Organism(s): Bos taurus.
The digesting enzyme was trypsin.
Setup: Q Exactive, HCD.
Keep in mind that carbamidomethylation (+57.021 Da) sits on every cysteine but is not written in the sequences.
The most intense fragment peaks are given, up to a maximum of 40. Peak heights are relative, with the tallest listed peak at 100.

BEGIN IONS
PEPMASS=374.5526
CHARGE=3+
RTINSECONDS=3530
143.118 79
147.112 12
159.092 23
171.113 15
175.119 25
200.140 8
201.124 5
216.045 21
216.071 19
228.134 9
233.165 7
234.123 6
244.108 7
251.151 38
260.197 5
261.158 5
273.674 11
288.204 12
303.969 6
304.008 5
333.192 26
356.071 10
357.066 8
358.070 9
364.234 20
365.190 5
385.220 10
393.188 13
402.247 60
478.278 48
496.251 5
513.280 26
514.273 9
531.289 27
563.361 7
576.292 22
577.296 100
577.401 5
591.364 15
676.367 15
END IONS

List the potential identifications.
LHINIENLR [almost certain]

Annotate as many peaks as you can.
175.119 = y1, 288.204 = y2, 402.247 = y3, 531.289 = y4, 251.151 = b2, 364.234 = b3, 478.278 = b4, 591.364 = b5, 385.220 = y3-NH3, 513.280 = y4-H2O

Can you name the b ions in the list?
b2, b3, b4 and b5.